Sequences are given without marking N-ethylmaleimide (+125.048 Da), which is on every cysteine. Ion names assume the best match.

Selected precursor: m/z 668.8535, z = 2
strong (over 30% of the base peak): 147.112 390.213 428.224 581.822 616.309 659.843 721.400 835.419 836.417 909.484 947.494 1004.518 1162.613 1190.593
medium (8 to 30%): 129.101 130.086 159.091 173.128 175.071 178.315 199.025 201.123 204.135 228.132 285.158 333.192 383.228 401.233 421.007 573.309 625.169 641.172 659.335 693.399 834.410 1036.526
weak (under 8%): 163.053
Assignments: 721.400: b7; 616.309: y5; 581.822: y10++; 1004.518: b10; 947.494: b9; 1190.593: b11; 909.484: y8; 659.843: precursor-H2O++; 428.224: b4; 390.213: y3; 147.112: y1; 693.399: a7; 129.101: y1-H2O; 159.091: imm W; 333.192: y2; 130.086: y1-NH3; 175.071: b2; 573.309: y10-NH3++
First choice: SSPRPPVPEGWK
Confidence in the match: near certain
Lower-ranked matches: none
Modified residues: none | Chemical formula: C61H93N17O17 | Matched intensity: 67% | Bond coverage: 6 of 11 | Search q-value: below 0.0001 | Cleavage: one end was not made by the enzyme | Stretches of unproven order: P3-R4, P5-V7, P8-E9

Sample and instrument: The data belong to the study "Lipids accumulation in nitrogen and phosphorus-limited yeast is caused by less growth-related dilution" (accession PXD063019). The study's record names Yarrowia lipolytica and Rhodotorula toruloides. The sample: strain: IFO0880; material: cells; method: label-free data-dependent acquisition, Orbitrap Fusion Lumos. Digested with trypsin. Ions fragmented via HCD.